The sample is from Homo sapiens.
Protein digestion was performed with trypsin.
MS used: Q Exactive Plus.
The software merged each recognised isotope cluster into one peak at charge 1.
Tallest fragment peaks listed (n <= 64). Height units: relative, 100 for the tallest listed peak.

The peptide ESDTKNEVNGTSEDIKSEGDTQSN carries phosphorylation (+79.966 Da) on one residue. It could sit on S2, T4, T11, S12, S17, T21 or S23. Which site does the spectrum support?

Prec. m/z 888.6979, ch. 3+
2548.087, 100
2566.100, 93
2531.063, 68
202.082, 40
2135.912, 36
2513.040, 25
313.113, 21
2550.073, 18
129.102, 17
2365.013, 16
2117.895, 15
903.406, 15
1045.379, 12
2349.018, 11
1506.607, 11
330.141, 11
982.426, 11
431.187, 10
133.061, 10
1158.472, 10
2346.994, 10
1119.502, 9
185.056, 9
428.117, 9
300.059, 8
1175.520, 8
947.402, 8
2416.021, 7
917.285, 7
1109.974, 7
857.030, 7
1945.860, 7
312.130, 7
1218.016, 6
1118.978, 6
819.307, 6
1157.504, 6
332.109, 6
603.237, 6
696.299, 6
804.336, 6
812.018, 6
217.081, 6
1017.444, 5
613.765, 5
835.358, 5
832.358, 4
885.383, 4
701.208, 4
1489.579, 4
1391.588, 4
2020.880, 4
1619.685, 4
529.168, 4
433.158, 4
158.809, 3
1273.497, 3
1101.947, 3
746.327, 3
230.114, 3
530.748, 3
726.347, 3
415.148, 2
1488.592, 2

The modified residue is S23: ESDTKNEVNGTSEDIKSEGDTQS(+79.97)N. A modification at S23 accounts for y2 at 300.059, y3 at 428.117 and b22 at 2365.013, whereas one at T21 does not. Evidence: b18(2+) at 982.426, b20 at 2135.912 and b22 at 2365.013. Fits S23. Does not fit S17. With the modification on S23 there is a fit to y9 at 1045.379, b20 at 2135.912 and b22 at 2365.013; with it on S12 there is not.

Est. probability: 99%
Annotation: y1 133.061; y2 300.059; y3 428.117; y4 529.168; y6 701.208; y8 917.285; y9 1045.379; y10 1158.472; y11 1273.497; y13 1489.579; b2 217.081; b3 332.109; b4 433.158; b7 804.336; b8 903.406; b9 1017.444; b11 1175.520; b13 1391.588; b13(2+) 696.299; b14 1506.607; b15 1619.685; b18(2+) 982.426; b19 2020.880; b20 2135.912; b21(2+) 1118.978; b22 2365.013; y2-98 202.082; y3-98 330.141; y4-98 431.187; y6-98 603.237; y8-98 819.307; y9-98 947.402; y10-98(2+) 530.748; y16-98(2+) 832.358; b4-18 415.148; b8-18 885.383; b11-18 1157.504; b14-18 1488.592; b18-18 1945.860; b20-18 2117.895; b21-18(2+) 1109.974; b22-18 2346.994; int TQ 230.114